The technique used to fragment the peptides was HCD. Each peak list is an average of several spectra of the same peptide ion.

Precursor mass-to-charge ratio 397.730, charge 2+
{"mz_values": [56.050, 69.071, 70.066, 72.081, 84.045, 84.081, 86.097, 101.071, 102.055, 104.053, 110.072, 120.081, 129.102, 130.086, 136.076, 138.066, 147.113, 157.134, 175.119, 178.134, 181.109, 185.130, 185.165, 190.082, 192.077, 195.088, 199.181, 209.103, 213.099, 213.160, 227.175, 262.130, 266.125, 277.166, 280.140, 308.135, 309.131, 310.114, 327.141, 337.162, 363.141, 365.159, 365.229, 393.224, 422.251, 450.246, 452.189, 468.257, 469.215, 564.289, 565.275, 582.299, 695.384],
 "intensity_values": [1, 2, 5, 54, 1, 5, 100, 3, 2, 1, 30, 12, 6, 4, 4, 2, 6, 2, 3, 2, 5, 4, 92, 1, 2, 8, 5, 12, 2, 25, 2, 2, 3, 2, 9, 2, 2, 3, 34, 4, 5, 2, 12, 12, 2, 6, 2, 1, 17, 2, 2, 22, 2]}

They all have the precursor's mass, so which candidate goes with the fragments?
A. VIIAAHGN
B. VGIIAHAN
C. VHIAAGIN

VIIAAHGN, candidate A. For the b and y ions, the match counts are 6 for A, 1 for B and 1 for C.

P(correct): 99%
Assigned peaks: 190.082 -> y2 | 327.141 -> y3 | 469.215 -> y5 | 582.299 -> y6 | 695.384 -> y7 | 213.160 -> b2 | 309.131 -> y3-H2O | 310.114 -> y3-NH3 | 452.189 -> y5-NH3 | 565.275 -> y6-NH3 | 185.165 -> a2 | 157.134 -> internal-IA-CO | 181.109 -> internal-AH-CO | 185.130 -> internal-IA | 195.088 -> internal-HG | 199.181 -> internal-II-CO | 209.103 -> internal-AH | 227.175 -> internal-II | 266.125 -> internal-AHG | 280.140 -> internal-AAH | 337.162 -> internal-AAHG | 393.224 -> internal-IAAH | 72.081 -> imm. V | 86.097 -> imm. L/I | 110.072 -> imm. H